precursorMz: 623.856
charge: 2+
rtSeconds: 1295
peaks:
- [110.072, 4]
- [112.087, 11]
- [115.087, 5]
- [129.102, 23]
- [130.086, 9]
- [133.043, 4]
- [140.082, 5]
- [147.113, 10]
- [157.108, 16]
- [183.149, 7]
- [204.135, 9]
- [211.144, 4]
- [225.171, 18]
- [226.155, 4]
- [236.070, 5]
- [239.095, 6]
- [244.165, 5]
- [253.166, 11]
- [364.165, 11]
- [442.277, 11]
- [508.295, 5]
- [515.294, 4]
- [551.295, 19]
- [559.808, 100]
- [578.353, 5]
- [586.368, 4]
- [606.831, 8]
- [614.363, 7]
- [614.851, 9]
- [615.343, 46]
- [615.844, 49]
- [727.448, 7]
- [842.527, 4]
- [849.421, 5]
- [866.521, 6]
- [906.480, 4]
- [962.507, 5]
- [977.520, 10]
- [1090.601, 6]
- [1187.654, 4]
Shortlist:
#1 RLASSVLRC(cam)GK (prob. 0.99)
Molecular formula: C51H95N19O15S
Theoretical neutral mass: 1245.6976 Da
Explained intensity: 52%
Bonds covered: 9 of 10
From protein: Large ribosomal subunit protein eL19 (Rpl19, P84099)
Protein's organism: Mus musculus
Residues whose order the peaks leave open: none
Marked peaks:
  147.11 y1
  204.14 y2
  364.17 y3
  906.48 y8
  977.52 y9
  1090.60 y10
  515.29 b5
  614.36 b6
  727.45 b7
  442.28 b8^2+
  129.10 y1-18
  130.09 y1-17
  253.17 b2-17
  866.52 b8-17
  586.37 a6
  614.85 prec-18^2+
  615.34 prec-17^2+
  112.09 Imm-R-17
  133.04 Imm-C(cam)
  615.84 prec-17^2+ iso1

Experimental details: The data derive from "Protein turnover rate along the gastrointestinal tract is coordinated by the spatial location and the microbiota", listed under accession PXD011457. The biological source of the sample is Mus musculus. Sample conditions: fraction: SAX fraction pH 11. Peptides were produced with trypsin as the protease. Ions fragmented via HCD.